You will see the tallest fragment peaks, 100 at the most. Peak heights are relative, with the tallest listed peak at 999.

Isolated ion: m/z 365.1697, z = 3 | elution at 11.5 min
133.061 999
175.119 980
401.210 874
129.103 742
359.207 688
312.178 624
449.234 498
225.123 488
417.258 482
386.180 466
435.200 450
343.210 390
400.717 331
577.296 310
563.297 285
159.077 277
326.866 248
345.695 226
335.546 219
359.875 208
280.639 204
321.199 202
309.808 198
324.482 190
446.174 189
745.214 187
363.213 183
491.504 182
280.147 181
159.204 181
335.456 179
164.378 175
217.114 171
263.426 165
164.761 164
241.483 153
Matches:
1. DC(+57.02)QLQHHR	confident, 99%
Mods: carbamidomethylation on C2; Formula: C43H68N18O14S; Theoretical neutral mass: 1092.4883 Da; Explained intensity: 33%; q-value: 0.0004; From protein: E3 ubiquitin-protein ligase TRIM33 (LOC113500246, A0A7E5W7Z8); Taxon: Trichoplusia ni; Precursor neutral mass: 1092.487 Da
Fragment matches:
175.119: y1
225.123: y3++
280.639: y4-NH3++
312.178: y2
345.695: y5++
401.210: y6-NH3++
449.234: y3
577.296: y4

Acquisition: The sample comes from Trichoplusia ni. Sample details: strain: High Five cells; material: purified recombinant human UBR4/KCMF1/CALM1 complex with copurified insect proteins; extract: HisTrap affinity and size-exclusion purification. Proteins were digested with Asp-N. How were the spectra acquired? On Orbitrap Exploris 480, using HCD.